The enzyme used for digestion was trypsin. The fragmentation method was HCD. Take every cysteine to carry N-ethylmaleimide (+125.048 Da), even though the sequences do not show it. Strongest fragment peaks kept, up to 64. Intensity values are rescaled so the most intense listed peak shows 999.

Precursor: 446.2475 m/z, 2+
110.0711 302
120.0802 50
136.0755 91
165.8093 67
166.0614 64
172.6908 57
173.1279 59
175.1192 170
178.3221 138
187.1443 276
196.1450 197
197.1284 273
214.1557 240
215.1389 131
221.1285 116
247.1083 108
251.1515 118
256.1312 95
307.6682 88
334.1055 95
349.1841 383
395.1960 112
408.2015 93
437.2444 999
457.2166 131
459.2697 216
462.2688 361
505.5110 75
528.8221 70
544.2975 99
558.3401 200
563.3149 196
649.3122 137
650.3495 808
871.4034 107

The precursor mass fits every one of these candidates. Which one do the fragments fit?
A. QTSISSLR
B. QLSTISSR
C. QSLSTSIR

Answer: B

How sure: 99%
Matched peaks: 437.2444 = p-H2O++; 650.3495 = y6; 349.1841 = y3; 462.2688 = y4; 187.1443 = TI-CO internal; 197.1284 = TI-H2O internal; 214.1557 = a2; 563.3149 = y5; 175.1192 = y1; 215.1389 = TI internal